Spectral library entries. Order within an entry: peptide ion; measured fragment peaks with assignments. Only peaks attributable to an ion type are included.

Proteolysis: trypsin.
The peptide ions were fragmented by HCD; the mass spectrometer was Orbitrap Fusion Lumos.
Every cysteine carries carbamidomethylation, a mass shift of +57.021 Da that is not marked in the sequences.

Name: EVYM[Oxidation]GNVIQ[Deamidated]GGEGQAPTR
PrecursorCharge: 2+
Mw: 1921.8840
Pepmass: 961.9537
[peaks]
1114.551 (rel. 100) y11
1001.467 (rel. 99) y10
373.220 (rel. 78) y3
847.895 (rel. 74) y16++
953.449 (rel. 52) parent-H2O++ iso1
872.424 (rel. 50) y9
444.257 (rel. 49) y4
791.341 (rel. 45) b7-H2O
809.351 (rel. 43) b7
922.438 (rel. 36) b8
1384.684 (rel. 36) y14
952.939 (rel. 34) parent-H2O++
1550.682 (rel. 26) b15
1051.484 (rel. 26) b9
766.364 (rel. 25) y15++
904.426 (rel. 23) b8-H2O
1213.623 (rel. 21) y12
905.417 (rel. 20) b8-NH3
1479.642 (rel. 18) b14
929.953 (rel. 18) parent-CH4SO++
629.338 (rel. 16) y6
1532.679 (rel. 15) b15-H2O
539.219 (rel. 14) b4
1033.467 (rel. 13) b9-H2O
1097.516 (rel. 12) y11-NH3
270.145 (rel. 12) internal APT
175.119 (rel. 11) y1
692.273 (rel. 11) b6-H2O
1327.669 (rel. 10) y13
1294.573 (rel. 9) b12
END
Match confidence: good, 90%
Close rivals: EVYM[Oxidation]GNVIQGGEGQ[Deamidated]APTR [speculative, 10%]

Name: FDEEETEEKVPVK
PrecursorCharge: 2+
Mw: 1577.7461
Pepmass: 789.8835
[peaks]
343.235 (rel. 100) y3
263.103 (rel. 60) b2
120.081 (rel. 48) imm(F)
147.113 (rel. 37) y1
235.108 (rel. 30) a2
129.103 (rel. 30) y1-H2O
929.533 (rel. 29) y8
392.146 (rel. 25) b3
259.093 (rel. 22) internal EE
716.348 (rel. 21) y12++
245.078 (rel. 21) internal DE
1058.576 (rel. 21) y9
442.304 (rel. 19) y4
1236.530 (rel. 18) b10
169.134 (rel. 18) internal VP-CO
130.087 (rel. 17) y1-NH3
197.129 (rel. 16) internal VP
828.485 (rel. 15) y7
241.083 (rel. 14) internal EE-H2O
1187.622 (rel. 13) y10
699.442 (rel. 13) y6
246.182 (rel. 13) y2
231.098 (rel. 11) internal ET
521.189 (rel. 11) b4
570.399 (rel. 10) y5
240.135 (rel. 9) internal EK-H2O
1218.520 (rel. 9) b10-H2O
360.140 (rel. 9) internal EET
217.083 (rel. 8) internal DE-CO
488.236 (rel. 7) internal TEEK
342.129 (rel. 7) internal EET-H2O
213.088 (rel. 6) internal ET-H2O
258.145 (rel. 6) internal EK
862.309 (rel. 6) b7-H2O
489.183 (rel. 6) internal EEET
END
Match confidence: firm, 99%

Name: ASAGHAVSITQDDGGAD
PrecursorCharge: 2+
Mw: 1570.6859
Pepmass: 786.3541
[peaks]
594.301 (rel. 100) b7
495.232 (rel. 86) b6
776.406 (rel. 73) b9-H2O
663.322 (rel. 56) b8-H2O
681.333 (rel. 54) b8
794.417 (rel. 45) b9
424.195 (rel. 45) b5
877.454 (rel. 37) b10-H2O
205.082 (rel. 34) y2
230.114 (rel. 30) b3
895.466 (rel. 26) b10
467.237 (rel. 26) a6
416.142 (rel. 25) y5-H2O
566.307 (rel. 22) a7
396.200 (rel. 22) a5
134.045 (rel. 22) y1
244.093 (rel. 20) y3-H2O
301.115 (rel. 20) y4-H2O
END
Match confidence: firm, 99%

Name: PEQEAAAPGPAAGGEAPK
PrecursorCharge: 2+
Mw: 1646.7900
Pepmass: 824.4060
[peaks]
951.490 (rel. 100) y11
355.162 (rel. 30) b3
1022.528 (rel. 23) y12
227.103 (rel. 21) b2
484.204 (rel. 18) b4
1093.565 (rel. 15) y13
555.241 (rel. 15) b5
626.279 (rel. 13) b6
244.166 (rel. 12) y2
1164.602 (rel. 11) y14
199.108 (rel. 11) a2
854.438 (rel. 11) y10
558.290 (rel. 10) y6
258.109 (rel. 10) internal EQ
797.417 (rel. 10) y9
129.103 (rel. 9) y1-H2O
697.317 (rel. 7) b7
329.146 (rel. 7) internal QEA
394.209 (rel. 7) internal PGPAA
629.327 (rel. 6) y7
240.098 (rel. 6) internal EQ-H2O
598.285 (rel. 6) a6
527.247 (rel. 6) a5
230.114 (rel. 6) internal EQ-CO
323.172 (rel. 6) internal APGP
1293.648 (rel. 5) y15
669.323 (rel. 5) a7
315.203 (rel. 5) y3
400.184 (rel. 4) internal QEAA
147.113 (rel. 4) y1
456.209 (rel. 4) a4
933.484 (rel. 4) y11-H2O
501.269 (rel. 4) y5
226.119 (rel. 4) internal APG
END
Match confidence: firm, 99%